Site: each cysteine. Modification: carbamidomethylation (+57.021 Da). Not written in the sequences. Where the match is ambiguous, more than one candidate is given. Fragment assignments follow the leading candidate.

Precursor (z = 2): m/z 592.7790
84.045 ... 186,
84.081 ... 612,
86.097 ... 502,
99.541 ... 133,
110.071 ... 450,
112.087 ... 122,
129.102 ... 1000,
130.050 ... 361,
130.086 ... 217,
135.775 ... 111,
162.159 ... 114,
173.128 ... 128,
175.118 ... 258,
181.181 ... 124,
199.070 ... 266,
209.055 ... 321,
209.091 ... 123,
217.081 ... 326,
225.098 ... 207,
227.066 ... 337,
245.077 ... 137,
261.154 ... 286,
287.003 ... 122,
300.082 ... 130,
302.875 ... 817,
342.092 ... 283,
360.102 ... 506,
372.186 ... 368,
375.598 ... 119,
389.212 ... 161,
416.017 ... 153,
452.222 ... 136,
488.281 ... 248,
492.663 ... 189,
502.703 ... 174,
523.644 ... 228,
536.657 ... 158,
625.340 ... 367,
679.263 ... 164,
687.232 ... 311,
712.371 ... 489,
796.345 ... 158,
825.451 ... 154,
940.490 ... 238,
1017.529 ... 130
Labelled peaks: y1-18 129.102 | K-17 immonium 84.081 | b3 360.102 | L/I immonium 86.097 | y6 712.371 | H immonium 110.071 | y3-17 372.186 | y5 625.340 | b2-18 227.066 | a2 217.081 | y2 261.154 | b3-18 342.092 | y4 488.281 | y8 940.490 | y1-17 130.086 | SH internal 225.098 | E-18 immonium 84.045 | b6-18 679.263 | y3 389.212 | b7 796.345 | y7 825.451 | b2 245.077 | SHVQ internal 452.222
ID: ES(fo)DLSHVQNK, 0.60 or (fo)-ESDLSHVQNK, 0.25
Protein match: Heterogeneous nuclear ribonucleoprotein Q (Hnrnpr, Q8VHM5)
Residues: 85-94
Species: Mus musculus

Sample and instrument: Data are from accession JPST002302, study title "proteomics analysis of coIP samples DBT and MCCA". Taxonomy: Mus musculus. Sample details: treatment: anti-DBT antibody pull-down. Proteins were subjected to digestion with trypsin. Precursors were fragmented using HCD; instrument: Q Exactive.